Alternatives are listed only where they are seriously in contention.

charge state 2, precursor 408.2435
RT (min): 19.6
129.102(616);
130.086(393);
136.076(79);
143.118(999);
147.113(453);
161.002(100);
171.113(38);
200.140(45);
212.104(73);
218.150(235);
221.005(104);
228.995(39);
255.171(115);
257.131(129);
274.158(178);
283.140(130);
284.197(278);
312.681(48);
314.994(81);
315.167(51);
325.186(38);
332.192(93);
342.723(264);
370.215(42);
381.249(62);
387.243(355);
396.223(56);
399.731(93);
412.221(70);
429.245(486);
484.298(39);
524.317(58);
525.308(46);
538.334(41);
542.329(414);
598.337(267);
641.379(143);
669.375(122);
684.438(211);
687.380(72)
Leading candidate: MK[+14.0157]LPNAK
Chance of being right: 0.90
Mods: methylation on K2 | Chemical formula: C36H66N10O9S | Precursor mass error: -1.3 ppm | Bonds covered: 6 of 6 | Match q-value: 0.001 | Order not shown by the fragments: none
Fragment matches: y(1)-18 at 129.102; y(4) at 429.245; y(1) at 147.113; y(5) at 542.329; y(1)-17 at 130.086; b(3) at 387.243; b(5) at 598.337; y(6)^2 at 342.723; y(2) at 218.150; y(6) at 684.438; b(2) at 274.158; a(6) at 641.379; int PNA at 283.140; b(2)-17 at 257.131; b(6) at 669.375; p-17^2 at 399.731; y(3) at 332.192; int PN at 212.104; y(4)-17 at 412.221; int LPNA at 396.223; y(3)-17 at 315.167; y(5)-17 at 525.308; y(2)-18 at 200.140; b(3)-17 at 370.215; b(4) at 484.298; int LPN at 325.186

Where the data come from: The sample was digested using trypsin. Fragmentation was carried out by HCD, with Orbitrap Exploris 480 as the instrument.